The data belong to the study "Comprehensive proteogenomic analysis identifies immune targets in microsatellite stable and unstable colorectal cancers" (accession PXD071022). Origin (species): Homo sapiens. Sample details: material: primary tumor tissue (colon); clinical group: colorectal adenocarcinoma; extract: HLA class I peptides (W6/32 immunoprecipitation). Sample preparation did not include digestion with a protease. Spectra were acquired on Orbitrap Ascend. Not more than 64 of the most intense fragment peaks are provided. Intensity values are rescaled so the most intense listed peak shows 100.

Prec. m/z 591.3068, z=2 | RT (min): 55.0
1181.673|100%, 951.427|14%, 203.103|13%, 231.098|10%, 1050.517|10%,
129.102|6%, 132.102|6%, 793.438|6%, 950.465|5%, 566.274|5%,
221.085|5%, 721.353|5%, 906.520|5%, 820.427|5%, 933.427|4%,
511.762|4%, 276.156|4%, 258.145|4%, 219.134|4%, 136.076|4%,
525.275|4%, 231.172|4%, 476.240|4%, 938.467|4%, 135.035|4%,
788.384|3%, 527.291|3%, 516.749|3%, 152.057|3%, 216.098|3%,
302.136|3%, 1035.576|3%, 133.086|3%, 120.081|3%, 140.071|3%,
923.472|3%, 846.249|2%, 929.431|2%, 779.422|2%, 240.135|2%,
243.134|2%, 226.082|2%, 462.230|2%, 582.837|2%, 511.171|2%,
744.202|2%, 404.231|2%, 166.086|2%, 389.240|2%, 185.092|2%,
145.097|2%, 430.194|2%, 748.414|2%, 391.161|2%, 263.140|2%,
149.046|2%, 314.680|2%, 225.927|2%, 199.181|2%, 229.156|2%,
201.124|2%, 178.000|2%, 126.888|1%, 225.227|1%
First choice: TEATQEKYVL
Conf.: 0.99
Mods: none
Chemical formula: C52H84N12O19
Error: +1.3 ppm
Intensity explained: 24%
Cleavages seen: 6 of 9
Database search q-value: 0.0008
Source protein: Oxysterol-binding protein-related protein 8 (OSBPL8, Q9BZF1)
Organism: Homo sapiens
Neutral mass: 1180.599 Da
Peaks accounted for: 132.102: y1, 136.076: imm. Y, 203.103: a2, 231.098: b2, 231.172: y2, 302.136: b3, 430.194: EATQ internal, 516.749: b9-H2O^2+, 779.422: y6, 788.384: b7, 933.427: b8-H2O, 951.427: b8, 1050.517: b9